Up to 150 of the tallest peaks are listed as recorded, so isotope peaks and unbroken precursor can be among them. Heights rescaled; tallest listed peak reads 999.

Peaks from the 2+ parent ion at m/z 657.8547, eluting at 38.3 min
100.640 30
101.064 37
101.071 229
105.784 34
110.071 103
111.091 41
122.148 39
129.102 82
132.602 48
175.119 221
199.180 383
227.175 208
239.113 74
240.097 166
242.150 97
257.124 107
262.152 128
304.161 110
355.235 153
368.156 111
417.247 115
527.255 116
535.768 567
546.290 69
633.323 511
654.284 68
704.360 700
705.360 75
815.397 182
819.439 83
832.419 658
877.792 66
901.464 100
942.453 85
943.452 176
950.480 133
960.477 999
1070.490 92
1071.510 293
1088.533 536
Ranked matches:
* LLQQQASELER	near certain, 99%
Modifications: none
Calculated monoisotopic mass: 1313.6939 Da
Precursor mass error: +0.7 ppm
Explained intensity: 80%
Bonds covered: 9 of 10
Neutral mass: 1313.695 Da
Order taken from the database: none
Peak labels: imm Q (101.071), y1 (175.119), a2 (199.180), b2 (227.175), internal LQ (242.150), internal QQ (257.124), y2 (304.161), b3 (355.235), y3 (417.247), y9-H2O^2 (535.768), y4 (546.290), y5 (633.323), y6 (704.360), y6 M+1 (705.360), y7-NH3 (815.397), y7 (832.419), y8-NH3 (943.452), y8 (960.477), y9-NH3 (1071.510), y9 (1088.533)

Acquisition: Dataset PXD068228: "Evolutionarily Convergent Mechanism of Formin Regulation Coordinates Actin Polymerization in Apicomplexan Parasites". The sample originates from Toxoplasma gondii ME49. Protease for the digest: trypsin. MS instrument: Orbitrap Eclipse.